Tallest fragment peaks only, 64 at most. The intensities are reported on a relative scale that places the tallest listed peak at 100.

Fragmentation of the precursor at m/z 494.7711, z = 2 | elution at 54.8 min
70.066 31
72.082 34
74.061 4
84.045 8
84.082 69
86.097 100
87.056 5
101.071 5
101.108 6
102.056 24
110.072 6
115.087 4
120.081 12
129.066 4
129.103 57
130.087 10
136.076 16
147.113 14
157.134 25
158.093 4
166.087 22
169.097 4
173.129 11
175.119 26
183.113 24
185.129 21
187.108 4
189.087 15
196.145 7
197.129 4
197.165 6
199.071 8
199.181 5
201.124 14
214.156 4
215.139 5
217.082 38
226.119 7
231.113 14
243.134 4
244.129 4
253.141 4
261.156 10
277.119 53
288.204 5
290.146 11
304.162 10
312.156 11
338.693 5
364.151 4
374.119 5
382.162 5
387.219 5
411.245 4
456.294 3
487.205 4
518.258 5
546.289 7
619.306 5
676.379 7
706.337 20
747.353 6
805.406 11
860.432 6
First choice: KIEDLENK [70%]
Measured neutral mass: 987.528 Da
Identified fragments:
84.045: imm E-H2O
84.082: imm K-NH3
86.097: imm L/I
87.056: imm N
101.108: a1
102.056: imm E
129.103: y1-H2O
130.087: y1-NH3
147.113: y1
244.129: y2-NH3
261.156: y2
747.353: y6
860.432: y7

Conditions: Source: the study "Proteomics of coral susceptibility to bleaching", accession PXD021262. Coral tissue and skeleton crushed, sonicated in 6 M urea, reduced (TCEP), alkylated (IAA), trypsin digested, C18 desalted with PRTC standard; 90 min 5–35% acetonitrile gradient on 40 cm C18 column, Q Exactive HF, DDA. The sample: organism: Montipora capitata; material: coral tissue and skeletal matrix. Enzyme: trypsin. The experiment used HCD for fragmentation.